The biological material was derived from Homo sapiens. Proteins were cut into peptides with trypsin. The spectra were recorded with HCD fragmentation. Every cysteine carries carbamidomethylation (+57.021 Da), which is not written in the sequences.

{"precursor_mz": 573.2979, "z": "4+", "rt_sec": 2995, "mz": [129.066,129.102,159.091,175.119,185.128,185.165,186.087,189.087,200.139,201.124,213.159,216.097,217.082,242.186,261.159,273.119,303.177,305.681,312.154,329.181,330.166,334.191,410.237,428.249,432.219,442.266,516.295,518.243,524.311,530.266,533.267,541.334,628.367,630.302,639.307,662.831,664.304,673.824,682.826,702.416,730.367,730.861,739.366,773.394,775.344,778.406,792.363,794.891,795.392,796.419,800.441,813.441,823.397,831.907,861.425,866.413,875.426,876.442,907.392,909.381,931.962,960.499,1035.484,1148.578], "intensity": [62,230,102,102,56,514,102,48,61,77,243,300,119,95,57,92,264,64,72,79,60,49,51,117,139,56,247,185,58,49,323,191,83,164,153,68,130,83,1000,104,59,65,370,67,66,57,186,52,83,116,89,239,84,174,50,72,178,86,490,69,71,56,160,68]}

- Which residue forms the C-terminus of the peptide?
  Arginine, symbol R.

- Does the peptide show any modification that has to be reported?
  No, none.

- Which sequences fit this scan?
  1) LVTNLSGQLSELKDQMTEQR | 0.99

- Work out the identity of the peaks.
  175.119 is y1 | 185.165 is a2 | 186.087 is GQ internal | 189.087 is SE-CO internal | 201.124 is VT internal | 213.159 is b2 | 216.097 is TN internal | 217.082 is SE internal | 242.186 is LK internal | 273.119 is SGQ internal | 303.177 is y2 | 312.154 is LSE-H2O internal | 329.181 is TNL internal | 330.166 is LSE internal | 410.237 is b4-H2O | 428.249 is b4 | 432.219 is y3 | 518.243 is y8 2+ | 524.311 is b5-NH3 | 533.267 is y4 | 541.334 is b5 | 628.367 is b6 | 630.302 is y10-H2O 2+ | 639.307 is y10 2+ | 664.304 is y5 | 673.824 is y11-H2O 2+ | 682.826 is y11 2+ | 730.367 is y12-H2O 2+ | 730.861 is y12-NH3 2+ | 739.366 is y12 2+ | 775.344 is y6-NH3 | 792.363 is y6 | 794.891 is y13-NH3 2+ | 795.392 is y13-NH3 2+ M+1 | 796.419 is b8-NH3 | 813.441 is b8 | 823.397 is y14-NH3 2+ | 831.907 is y14 2+ | 866.413 is y15-H2O 2+ | 875.426 is y15 2+ | 907.392 is y7 | 931.962 is y16 2+ | 1035.484 is y8 | 1148.578 is y9

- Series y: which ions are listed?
  y1, y2, y3, y4, y5, y6, y7, y8, y9, y10, y11, y12, y14, y15 and y16.